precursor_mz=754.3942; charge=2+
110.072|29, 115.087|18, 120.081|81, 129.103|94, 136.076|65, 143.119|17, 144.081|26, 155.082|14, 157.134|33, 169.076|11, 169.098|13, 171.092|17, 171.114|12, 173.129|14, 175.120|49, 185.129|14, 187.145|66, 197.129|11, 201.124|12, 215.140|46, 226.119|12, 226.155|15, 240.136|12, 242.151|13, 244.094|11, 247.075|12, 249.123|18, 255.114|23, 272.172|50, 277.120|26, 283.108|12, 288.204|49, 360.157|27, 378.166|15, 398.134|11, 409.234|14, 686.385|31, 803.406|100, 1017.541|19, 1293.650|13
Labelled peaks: 175.120 y(1) | 272.172 y(2) | 803.406 y(7) | 1017.541 y(9) | 1293.650 y(11) | 215.140 b(2) | 197.129 b(2)-H2O | 187.145 a(2) | 360.157 int FET-H2O | 378.166 int FET | 120.081 immonium F
Ranked matches:
- TLFETLPGFTEPR (confidence 90%)
Mods: none; Chemical formula: C70H106N16O21; Error: +1.3 ppm; Backbone bonds with an ion: 5 of 12; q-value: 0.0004; Protein: Putative Ribonuclease Z (NITMOv2_0470, A0A0K2G7H4); Residues: 103-115; Measured neutral mass: 1506.774 Da; Residues the ladder does not order: T1-L2, F3-E4, T5-L6, P7-E11

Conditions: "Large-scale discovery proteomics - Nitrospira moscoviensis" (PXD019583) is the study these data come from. The sample was obtained from Nitrospira moscoviensis. The sample: strain: M-1; genome: NZ_CP011801.1; material: cells; medium: NOB mineral salts medium with nitrite; setting: membrane bioreactor, steady state; extract: membrane protein fraction (DDM solubilised). Proteins were digested with trypsin. Mass spectrometer used: Q Exactive.